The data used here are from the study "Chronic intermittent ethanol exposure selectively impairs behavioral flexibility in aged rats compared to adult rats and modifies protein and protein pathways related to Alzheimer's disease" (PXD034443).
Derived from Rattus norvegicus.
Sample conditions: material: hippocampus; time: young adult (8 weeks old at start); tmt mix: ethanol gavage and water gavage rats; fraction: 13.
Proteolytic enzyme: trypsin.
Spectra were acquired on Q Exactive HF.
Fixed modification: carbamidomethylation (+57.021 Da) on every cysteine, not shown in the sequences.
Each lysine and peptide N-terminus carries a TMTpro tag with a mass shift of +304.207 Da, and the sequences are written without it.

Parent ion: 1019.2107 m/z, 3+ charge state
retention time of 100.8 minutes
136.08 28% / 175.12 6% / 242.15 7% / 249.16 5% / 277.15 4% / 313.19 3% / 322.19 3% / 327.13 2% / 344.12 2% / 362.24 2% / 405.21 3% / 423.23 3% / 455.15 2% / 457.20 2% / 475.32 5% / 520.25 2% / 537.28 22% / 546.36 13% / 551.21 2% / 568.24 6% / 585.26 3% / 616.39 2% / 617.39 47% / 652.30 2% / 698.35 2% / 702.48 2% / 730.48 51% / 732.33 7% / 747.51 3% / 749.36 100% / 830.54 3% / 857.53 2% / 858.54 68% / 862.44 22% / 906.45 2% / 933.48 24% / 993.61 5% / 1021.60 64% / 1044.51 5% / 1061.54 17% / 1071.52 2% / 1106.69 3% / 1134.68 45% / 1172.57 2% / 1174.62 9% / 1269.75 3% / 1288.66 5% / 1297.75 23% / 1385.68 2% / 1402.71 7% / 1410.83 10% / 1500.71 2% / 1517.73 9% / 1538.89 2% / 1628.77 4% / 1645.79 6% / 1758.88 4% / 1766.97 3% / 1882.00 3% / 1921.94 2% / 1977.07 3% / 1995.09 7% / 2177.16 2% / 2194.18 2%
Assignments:
175.12: y1
322.19: y2
423.23: y3
537.28: y4
652.30: y5
749.36: y6
862.44: y7
933.48: y8
1061.54: y9
1174.62: y10
1288.66: y11
1402.71: y12
1517.73: y13
1645.79: y14
1758.88: y15
1921.94: y16
362.24: b1
475.32: b2
546.36: b3
617.39: b4
730.48: b5
858.54: b6
1021.60: b7
1134.68: b8
1297.75: b9
1410.83: b10
1538.89: b11
1882.00: b14
1995.09: b15
2194.18: b17
520.25: y4-NH3
732.33: y6-NH3
1044.51: y9-NH3
1385.68: y12-NH3
1500.71: y13-NH3
1628.77: y14-NH3
1977.07: b15-H2O
2177.16: b17-NH3
702.48: a5
830.54: a6
993.61: a7
1106.69: a8
1269.75: a9
242.15: int LQ
249.16: int YL-CO
277.15: int YL
313.19: int ALQ
327.13: int PDN
344.12: int DNN
405.21: int LQY
457.20: int DNNL
136.08: imm(Y)
Match: GLAALQYLYLQDNNLQALPDNTFR, high, 99%
Modified residues: only the fixed ones
Molecular formula: C132[13C]7H216N34[15N]2O41
Matched intensity: 96%
Bonds covered: 23 of 23
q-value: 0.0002
Species: Rattus norvegicus
Residues whose order the peaks leave open: none